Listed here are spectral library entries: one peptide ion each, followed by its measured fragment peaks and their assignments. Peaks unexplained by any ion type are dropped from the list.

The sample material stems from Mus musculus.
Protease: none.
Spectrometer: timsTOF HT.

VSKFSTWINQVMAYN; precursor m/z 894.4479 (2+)
296.12,78%(y2) 342.18,37%(int NQV) 367.17,21%(y3) 498.20,100%(y4) 549.31,40%(b5) 596.31,21%(b10++) 632.34,22%(b6-H2O) 711.36,37%(b12++)
725.33,37%(y6) 746.88,55%(b13++) 839.38,36%(y7) 885.44,26%(p-H2O++) 949.52,51%(b8)
ID confidence: 99%

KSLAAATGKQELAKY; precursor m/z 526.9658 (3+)
310.17,40%(y2) 371.19,24%(int QEL) 381.21,17%(y3) 400.26,23%(b4) 414.75,15%(b9++) 470.26,17%(b10-NH3++) 471.29,83%(b5) 494.29,29%(y4)
521.29,60%(p-NH3+++) 617.33,20%(y12-NH3++) 625.37,45%(b7-H2O) 626.85,39%(b13-NH3++) 635.36,24%(b13++) 682.39,100%(y13++) 690.88,20%(b14-NH3++) 699.41,27%(b14++)
725.89,24%(y14++) 734.37,17%(y6-NH3) 828.50,20%(b9) 936.52,22%(y8)
ID confidence: 99%

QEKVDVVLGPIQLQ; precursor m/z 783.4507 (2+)
260.16,36%(y2) 369.17,15%(b3-NH3) 370.21,16%(y3-H2O) 371.19,27%(y3-NH3) 388.22,17%(y3) 396.23,27%(int GPIQ) 484.78,21%(b9++) 589.84,20%(b11++)
598.36,100%(y5) 644.86,13%(b12-H2O++) 645.37,30%(b12-NH3++) 653.87,29%(b12++) 655.38,96%(y6) 682.34,13%(b6-NH3) 699.37,66%(b6) 710.41,32%(b13++)
768.46,51%(y7) 774.94,16%(p-NH3++) 867.54,11%(y8) 894.49,29%(b8-NH3) 911.52,60%(b8) 968.54,14%(b9)
ID confidence: 99%